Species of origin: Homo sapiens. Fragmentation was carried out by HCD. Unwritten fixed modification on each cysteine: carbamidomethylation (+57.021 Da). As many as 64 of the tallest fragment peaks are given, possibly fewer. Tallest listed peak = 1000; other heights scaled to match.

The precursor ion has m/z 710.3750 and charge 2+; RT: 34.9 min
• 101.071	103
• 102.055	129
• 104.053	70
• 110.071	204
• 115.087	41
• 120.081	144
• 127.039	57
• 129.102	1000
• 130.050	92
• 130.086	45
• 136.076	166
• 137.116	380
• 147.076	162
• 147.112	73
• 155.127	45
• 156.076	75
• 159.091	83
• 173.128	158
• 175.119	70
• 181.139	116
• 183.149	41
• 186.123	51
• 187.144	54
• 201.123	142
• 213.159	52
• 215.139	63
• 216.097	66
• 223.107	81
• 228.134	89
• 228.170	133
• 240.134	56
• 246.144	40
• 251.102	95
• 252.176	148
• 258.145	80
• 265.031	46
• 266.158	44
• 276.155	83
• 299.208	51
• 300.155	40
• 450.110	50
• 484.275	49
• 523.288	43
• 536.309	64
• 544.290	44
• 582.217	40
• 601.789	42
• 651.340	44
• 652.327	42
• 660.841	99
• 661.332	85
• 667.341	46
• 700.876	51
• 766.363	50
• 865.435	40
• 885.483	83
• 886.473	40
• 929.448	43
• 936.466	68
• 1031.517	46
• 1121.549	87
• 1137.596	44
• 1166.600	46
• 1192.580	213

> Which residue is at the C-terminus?
Lysine, symbol K.

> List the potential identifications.
VKAGQAVDDFIEK [confident]

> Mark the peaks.
101.071  immonium Q
102.055  immonium E
120.081  immonium F
129.102  y1-H2O
130.086  y1-NH3
147.112  y1
228.170  b2
258.145  y2-H2O
276.155  y2
299.208  b3
536.309  y4
651.340  y5
652.327  y12-NH3^2+
660.841  y12^2+
766.363  y6
865.435  y7
936.466  y8
1031.517  b10
1121.549  y10
1192.580  y11